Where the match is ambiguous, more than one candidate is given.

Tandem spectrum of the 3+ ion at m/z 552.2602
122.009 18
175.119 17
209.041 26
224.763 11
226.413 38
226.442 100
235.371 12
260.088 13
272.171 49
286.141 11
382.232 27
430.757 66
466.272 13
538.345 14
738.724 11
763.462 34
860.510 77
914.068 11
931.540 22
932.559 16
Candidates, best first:
1) C[Methylthio]SDSDGLAPPQHLIR [90%]
Theoretical neutral mass: 1653.7603 Da; Mass error: -0.9 ppm; Bond coverage: 5 of 14
Annotated peaks:
122.009: a1
175.119: y1
209.041: a2
260.088: SDG internal
286.141: DGL internal
382.232: y6²⁺
430.757: y7²⁺
466.272: y8²⁺
538.345: y4
763.462: y6
860.510: y7
931.540: y8

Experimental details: Material from Homo sapiens was analysed. The study introduces a peroxisome-targeted 3XHA epitope tag (PEROXO-Tag) and an anti-HA immunoprecipitation workflow for rapid isolation of peroxisomes from HEK293T cells, characterised by proteomics. Recorded for this sample: strain: HEK293T; material: whole-cell lysate; extract: none (whole-cell digest); pool: Control-PEROXO and HA-PEROXO cells combined, high pH fractionated. Proteolytic enzyme: trypsin. Data acquired on Q Exactive HF-X.